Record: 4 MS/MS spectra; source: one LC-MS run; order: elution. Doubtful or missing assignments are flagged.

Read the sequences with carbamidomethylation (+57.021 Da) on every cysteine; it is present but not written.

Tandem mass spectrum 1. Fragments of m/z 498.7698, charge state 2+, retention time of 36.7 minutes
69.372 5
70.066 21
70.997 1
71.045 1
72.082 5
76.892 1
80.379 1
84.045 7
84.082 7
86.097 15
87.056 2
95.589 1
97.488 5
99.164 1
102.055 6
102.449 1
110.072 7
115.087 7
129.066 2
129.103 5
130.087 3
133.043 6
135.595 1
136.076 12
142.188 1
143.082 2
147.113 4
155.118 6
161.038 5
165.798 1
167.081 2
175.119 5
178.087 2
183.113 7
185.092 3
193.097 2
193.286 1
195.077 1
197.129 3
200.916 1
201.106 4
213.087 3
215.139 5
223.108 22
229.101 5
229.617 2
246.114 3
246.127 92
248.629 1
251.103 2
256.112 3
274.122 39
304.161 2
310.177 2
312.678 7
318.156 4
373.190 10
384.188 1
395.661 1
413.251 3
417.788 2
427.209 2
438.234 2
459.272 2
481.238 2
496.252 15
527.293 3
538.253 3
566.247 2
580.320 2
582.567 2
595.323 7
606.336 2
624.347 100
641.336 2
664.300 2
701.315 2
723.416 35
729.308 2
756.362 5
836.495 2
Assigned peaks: y1 +K (147.113), y2 +Y (310.177), y4 +WK (624.347), y4^2 (312.678), y5 +V (723.416), y6 +I (836.495), b2 +CI (274.122), b3 +V (373.190), y1-H2O (129.103), y1-NH3 (130.087), y4-H2O (606.336), y4-NH3^2 (304.161), b2-H2O (256.112), a1 (133.043), a2 (246.127), imm(V) (72.082), imm(K-NH3) (84.082), imm(L/I) (86.097), imm(Y) (136.076)
ID: CIVWKYK (prob. 50%)

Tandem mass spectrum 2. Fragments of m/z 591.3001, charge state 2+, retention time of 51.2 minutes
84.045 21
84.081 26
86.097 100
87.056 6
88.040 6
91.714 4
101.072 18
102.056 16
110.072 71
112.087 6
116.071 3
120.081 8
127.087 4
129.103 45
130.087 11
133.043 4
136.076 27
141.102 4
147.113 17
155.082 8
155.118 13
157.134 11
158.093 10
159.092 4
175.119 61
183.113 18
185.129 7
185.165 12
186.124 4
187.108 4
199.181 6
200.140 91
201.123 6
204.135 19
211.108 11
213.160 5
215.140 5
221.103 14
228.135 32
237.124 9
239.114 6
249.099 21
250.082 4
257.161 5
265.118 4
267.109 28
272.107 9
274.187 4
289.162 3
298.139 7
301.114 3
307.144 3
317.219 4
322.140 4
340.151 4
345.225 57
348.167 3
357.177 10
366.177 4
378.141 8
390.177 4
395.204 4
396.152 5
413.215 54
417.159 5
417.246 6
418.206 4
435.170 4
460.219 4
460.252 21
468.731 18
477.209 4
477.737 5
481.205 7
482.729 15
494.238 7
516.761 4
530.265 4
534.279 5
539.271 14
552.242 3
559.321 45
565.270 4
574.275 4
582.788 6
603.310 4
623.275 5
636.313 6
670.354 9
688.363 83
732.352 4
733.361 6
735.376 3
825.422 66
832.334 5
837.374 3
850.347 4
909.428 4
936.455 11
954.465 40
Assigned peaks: y1 +R (175.119), y3 +GL (345.225), y4 +D (460.252), y5 +V (559.321), y6 +E (688.363), y7 +H (825.422), y7^2 (413.215), y8 +E (954.465), y8^2 (477.737), y9^2 +L (534.279), b2 +NL (228.135), b3 +E (357.177), b4 +H (494.238), b5 +E (623.275), b7 +VD (837.374), y1-NH3 (158.093), y6-H2O (670.354), y8-H2O (936.455), y8-H2O^2 (468.731), b2-NH3 (211.108), b3-NH3 (340.151), b4-NH3 (477.209), a1 (87.056), a2 (200.140), parent-NH3^2 (582.788), int(EH-CO) (239.114), int(EH-H2O) (249.099), int(EH) (267.109), int(HEV-H2O) (348.167), int(HEV) (366.177), int(EHE-H2O) (378.141), int(EHE) (396.152), int(HEVD) (481.205), imm(E-H2O) (84.045), imm(L/I) (86.097), imm(D) (88.040), imm(E) (102.056), imm(H) (110.072), imm(R-NH3) (112.087)
ID: NLEHEVDGLR (prob. 98%)
Monoisotopic mass: 1180.5836 Da
Precursor error: +1.7 ppm
Matched intensity: 67%
Order not fixed by the main ion series: G8-L9

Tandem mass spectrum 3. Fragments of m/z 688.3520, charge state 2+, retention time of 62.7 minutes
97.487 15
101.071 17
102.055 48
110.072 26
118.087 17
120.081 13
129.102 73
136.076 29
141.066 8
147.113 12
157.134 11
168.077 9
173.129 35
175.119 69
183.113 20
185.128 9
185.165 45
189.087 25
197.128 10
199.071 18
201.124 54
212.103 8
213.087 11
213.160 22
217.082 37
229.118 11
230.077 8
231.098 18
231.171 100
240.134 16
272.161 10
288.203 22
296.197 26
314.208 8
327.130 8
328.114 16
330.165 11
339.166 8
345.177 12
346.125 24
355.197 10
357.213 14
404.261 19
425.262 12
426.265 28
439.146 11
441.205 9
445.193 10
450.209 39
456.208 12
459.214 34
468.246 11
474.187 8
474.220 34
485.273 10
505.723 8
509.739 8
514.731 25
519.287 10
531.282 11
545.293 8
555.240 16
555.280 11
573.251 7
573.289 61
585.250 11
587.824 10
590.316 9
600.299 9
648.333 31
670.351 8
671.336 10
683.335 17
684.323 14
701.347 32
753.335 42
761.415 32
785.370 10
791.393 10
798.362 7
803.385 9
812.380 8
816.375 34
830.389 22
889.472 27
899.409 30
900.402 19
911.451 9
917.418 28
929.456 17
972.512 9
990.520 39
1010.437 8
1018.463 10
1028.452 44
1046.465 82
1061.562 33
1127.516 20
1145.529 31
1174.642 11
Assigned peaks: none made
ID: no confident match

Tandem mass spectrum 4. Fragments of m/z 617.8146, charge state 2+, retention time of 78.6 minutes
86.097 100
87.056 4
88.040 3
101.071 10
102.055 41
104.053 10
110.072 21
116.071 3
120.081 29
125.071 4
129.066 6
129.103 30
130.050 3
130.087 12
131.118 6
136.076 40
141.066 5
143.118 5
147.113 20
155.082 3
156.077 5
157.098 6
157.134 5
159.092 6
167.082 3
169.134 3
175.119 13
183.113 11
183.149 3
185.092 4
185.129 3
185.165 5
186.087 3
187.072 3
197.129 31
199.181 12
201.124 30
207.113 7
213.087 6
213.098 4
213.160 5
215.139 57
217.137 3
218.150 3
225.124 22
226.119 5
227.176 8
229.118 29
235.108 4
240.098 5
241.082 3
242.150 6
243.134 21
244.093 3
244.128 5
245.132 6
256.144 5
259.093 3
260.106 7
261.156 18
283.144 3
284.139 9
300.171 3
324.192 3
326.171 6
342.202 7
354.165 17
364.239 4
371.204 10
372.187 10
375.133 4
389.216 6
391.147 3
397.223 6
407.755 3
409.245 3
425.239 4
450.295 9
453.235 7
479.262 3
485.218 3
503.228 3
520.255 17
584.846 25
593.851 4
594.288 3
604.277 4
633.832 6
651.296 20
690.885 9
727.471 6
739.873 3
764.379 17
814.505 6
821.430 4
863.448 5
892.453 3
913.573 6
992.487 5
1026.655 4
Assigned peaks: y1 +K (147.113), y2 +N (261.156), y3 +Q (389.216), y4 +M (520.255), y5 +M (651.296), y6 +L (764.379), y7 +V (863.448), y8 +E (992.487), b2 +EL (243.134), y1-H2O (129.103), y1-NH3 (130.087), y2-NH3 (244.128), y3-H2O (371.204), y3-NH3 (372.187), y4-NH3 (503.228), b2-H2O (225.124), b3-H2O (354.165), b4-H2O (453.235), a1 (102.055), a2 (215.139), int(VL-CO) (185.165), int(EV-CO) (201.124), int(VL) (213.160), int(LM-CO) (217.137), int(EV) (229.118), int(LM) (245.132), int(MQ) (260.106), int(LEV-H2O) (324.192), int(LEV) (342.202), int(MMQ) (391.147), imm(L/I) (86.097), imm(N) (87.056), imm(Q) (101.071), imm(M) (104.053)
ID: ELEVLMMQNK (prob. 99%)
Monoisotopic mass: 1233.6097 Da
Precursor error: +4.0 ppm
Matched intensity: 56%
Order not fixed by the main ion series: E1-L2

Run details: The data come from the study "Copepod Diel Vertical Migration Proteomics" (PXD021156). Experimental condition: organism: Pleuromamma xiphias; material: whole body (single copepod); setting: open ocean, subtropical Atlantic, plankton tow. Proteins were proteolysed with trypsin. Instrument and fragmentation method: Q Exactive, HCD.